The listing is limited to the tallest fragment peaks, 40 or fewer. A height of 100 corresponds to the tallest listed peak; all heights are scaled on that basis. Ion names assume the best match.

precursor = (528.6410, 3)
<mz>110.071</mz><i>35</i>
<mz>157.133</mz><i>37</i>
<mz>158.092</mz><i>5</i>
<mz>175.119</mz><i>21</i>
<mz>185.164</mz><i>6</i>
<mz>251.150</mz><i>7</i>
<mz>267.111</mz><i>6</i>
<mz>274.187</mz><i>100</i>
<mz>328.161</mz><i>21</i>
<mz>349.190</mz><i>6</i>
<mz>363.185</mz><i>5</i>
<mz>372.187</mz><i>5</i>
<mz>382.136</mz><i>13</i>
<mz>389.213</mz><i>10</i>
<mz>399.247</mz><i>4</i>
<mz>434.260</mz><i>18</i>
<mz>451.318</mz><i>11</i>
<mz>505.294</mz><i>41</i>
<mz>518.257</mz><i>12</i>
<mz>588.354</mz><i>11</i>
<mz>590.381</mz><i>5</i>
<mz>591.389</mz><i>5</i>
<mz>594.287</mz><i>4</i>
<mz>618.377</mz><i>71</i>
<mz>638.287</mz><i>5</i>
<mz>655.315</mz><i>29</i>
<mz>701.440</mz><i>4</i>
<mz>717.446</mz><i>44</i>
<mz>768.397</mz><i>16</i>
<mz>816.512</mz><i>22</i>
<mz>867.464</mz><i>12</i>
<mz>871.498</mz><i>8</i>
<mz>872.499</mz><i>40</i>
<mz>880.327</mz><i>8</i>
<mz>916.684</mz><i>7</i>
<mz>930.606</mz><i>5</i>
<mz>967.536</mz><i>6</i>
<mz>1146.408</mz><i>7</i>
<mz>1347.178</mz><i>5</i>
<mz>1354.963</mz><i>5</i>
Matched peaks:
175.119,y(1)
274.187,y(2)
389.213,y(3)
518.257,y(4)
655.315,y(5)
328.161,y(5)++
768.397,y(6)
867.464,y(7)
434.260,b(1)
505.294,b(2)
618.377,b(3)
717.446,b(4)
816.512,b(5)
158.092,y(1)-NH3
372.187,y(3)-NH3
638.287,y(5)-NH3
590.381,a(3)
251.150,LH internal
267.111,HE internal
382.136,HED internal
110.071,imm(H)
ID: (tmtpro)-EALVVLHEDVR (0.99)
Theoretical neutral mass: 1582.9003 Da
Precursor mass error: +0.5 ppm
Intensity explained: 73%
Bonds covered: 10 of 10
Source protein: Medium-chain acyl-CoA ligase ACSF2, mitochondrial (ACSF2, Q96CM8)
Taxon: Homo sapiens

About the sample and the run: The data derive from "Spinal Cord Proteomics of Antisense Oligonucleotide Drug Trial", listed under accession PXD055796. Sample from Homo sapiens. Digestion enzyme: trypsin. Run on Orbitrap Astral, fragmented with HCD.